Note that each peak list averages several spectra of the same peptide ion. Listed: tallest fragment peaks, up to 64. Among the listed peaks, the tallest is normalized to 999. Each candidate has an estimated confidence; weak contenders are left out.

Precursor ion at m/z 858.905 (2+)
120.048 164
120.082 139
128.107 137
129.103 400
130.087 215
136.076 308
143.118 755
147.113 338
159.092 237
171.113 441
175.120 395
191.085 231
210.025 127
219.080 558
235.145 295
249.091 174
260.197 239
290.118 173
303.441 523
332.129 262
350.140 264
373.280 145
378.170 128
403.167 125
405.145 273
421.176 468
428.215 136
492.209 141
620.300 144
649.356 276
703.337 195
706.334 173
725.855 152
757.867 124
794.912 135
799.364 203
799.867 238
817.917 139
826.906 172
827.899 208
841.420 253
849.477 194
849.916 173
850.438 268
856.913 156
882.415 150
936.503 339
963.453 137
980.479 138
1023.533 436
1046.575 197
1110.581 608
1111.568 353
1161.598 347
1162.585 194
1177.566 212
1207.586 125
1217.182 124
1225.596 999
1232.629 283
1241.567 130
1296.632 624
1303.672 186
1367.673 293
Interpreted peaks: 147.113 [y1 +K], 260.197 [y2 +L], 373.280 [y3 +L], 649.356 [y5 +M(+15.99)E], 849.477 [y7 +TV], 936.503 [y8 +S], 1023.533 [y9 +S], 1110.581 [y10 +S], 1225.596 [y11 +D], 1296.632 [y12 +A], 1367.673 [y13 +A], 757.867 [y14 2+ +M(+15.99)], 350.140 [b3 +TTM(+15.99)], 421.176 [b4 +A], 492.209 [b5 +A], 129.103 [y1-H2O], 130.087 [y1-NH3], 1046.575 [y10-CH4SO], 1161.598 [y11-CH4SO], 1207.586 [y11-H2O], 1232.629 [y12-CH4SO], 1303.672 [y13-CH4SO], 725.855 [y14-CH4SO 2+], 799.364 [y15-H2O 2+], 799.867 [y15-NH3 2+], 332.129 [b3-H2O], 403.167 [b4-H2O], 428.215 [b5-CH4SO], 826.906 [precursor-CH4SO 2+], 849.916 [precursor-H2O 2+], 191.085 [int. M(+15.99)A-CO], 219.080 [int. M(+15.99)A], 249.091 [int. TM(+15.99)], 290.118 [int. M(+15.99)AA], 405.145 [int. M(+15.99)AAD], 1111.568 [y10 isotope], 1162.585 [y11-CH4SO isotope]
Leading candidate: TTM(+15.99)AADSSSTVM(+15.99)ELLK
Probability: 0.99
Mods: oxidation on M3 and oxidation on M12; Chemical formula: C69H121N17O29S2; Share of listed intensity explained: 63%; Backbone bonds with an ion: 12 of 15; Protein: Uncharacterized HTH-type transcriptional regulator YdjF (ydjF, P77721); Location: 95-110; Taxon: Escherichia coli

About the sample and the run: Species sampled: Escherichia coli. For these spectra the fragmentation method was HCD.